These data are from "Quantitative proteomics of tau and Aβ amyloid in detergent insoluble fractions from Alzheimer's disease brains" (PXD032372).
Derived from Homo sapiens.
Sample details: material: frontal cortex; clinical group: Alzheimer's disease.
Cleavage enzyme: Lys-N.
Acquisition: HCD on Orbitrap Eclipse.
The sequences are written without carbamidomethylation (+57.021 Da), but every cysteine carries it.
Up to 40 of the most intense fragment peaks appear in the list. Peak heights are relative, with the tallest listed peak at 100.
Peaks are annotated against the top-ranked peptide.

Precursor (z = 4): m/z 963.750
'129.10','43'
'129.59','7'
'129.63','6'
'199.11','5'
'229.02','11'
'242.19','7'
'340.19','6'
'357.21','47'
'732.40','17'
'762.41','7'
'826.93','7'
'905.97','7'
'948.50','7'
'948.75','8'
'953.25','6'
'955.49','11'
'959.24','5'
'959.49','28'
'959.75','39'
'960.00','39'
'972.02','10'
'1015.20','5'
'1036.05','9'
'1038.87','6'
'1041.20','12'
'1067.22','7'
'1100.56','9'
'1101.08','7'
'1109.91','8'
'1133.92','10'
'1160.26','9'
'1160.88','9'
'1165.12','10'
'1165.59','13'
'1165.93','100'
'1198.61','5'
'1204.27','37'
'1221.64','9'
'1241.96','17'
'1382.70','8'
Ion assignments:
y6+: 732.40
y17++: 972.02
y18++ +Q: 1036.05
y19++ +E: 1100.56
y21++ +LE: 1221.64
y28+++: 1067.22
y29+++ +Q: 1109.91
y31+++ +PA: 1165.93
y32+++ +D: 1204.27
y33+++ +L: 1241.96
b2+ +KL: 242.19
b3+ +D: 357.21
b14++: 762.41
b15++ +E: 826.93
b17++ +EQ: 955.49
b25++: 1382.70
b3-NH3+: 340.19
b11-H2O+: 1165.59
prec-H2O++++: 959.24
prec-NH3++++: 959.49
prec-NH3++++ 13C: 959.75
prec-NH3++++ 13C2: 960.00
Possible identities: {"KLDPAQSASRENLLEEQGSIALRQEQIDNQTRIT": "90%"}
Modified residues: none; Chemical formula: C160H271N51O59; Calculated mass: 3850.9773 Da; Taxon: Homo sapiens; Observed mass: 3850.971 Da; Residues the ladder does not order: P4-A5, S7-L13, G18-E25, Q26-D28, N29-T34